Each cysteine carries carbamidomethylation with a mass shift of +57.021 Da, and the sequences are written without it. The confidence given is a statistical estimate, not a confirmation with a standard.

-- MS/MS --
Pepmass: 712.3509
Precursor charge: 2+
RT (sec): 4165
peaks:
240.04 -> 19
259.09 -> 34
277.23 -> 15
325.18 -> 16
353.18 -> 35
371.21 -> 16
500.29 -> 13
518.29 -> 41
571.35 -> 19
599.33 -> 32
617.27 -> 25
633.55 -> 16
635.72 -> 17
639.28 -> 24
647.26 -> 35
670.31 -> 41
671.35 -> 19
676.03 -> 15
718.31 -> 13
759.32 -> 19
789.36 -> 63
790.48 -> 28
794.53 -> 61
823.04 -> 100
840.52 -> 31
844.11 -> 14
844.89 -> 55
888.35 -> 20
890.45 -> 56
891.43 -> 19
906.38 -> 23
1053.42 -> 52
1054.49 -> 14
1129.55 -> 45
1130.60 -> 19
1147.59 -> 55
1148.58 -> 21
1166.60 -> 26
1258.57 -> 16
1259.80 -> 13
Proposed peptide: EQLYTAAEKIEE 50%; else EQIYTAAEKIEE 50%
Leucine and isoleucine cannot be told apart here.
Observed mass: 1422.687 Da
Fragment ions (first sequence): {"y7": 789.36, "y8": 890.45, "b10": 1147.59, "y9": 1053.42, "b10-18": 1129.55, "y4": 518.29, "b3-18": 353.18, "y5": 647.26, "y2-18": 259.09, "y7 isotope": 790.48, "y10": 1166.60, "b5-18": 617.27, "b8": 906.38, "b8-18": 888.35, "b7-18": 759.32, "b2-18": 240.04, "y8 isotope": 891.43, "b3": 371.21, "b11-18": 1258.57, "y2": 277.23, "y9 isotope": 1054.49, "y6": 718.31, "y4-18": 500.29}

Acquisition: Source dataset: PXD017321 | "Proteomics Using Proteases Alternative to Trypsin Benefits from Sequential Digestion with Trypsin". Sample species: Schizosaccharomyces pombe OY26. Sample details: strain: oy26; material: whole cell lysate; extract: in-gel digest with AspN. Peptides were produced with Asp-N as the protease. Which instrument and fragmentation? LTQ Orbitrap Elite and CID. Expect fragment mass errors of up to 0.5 m/z.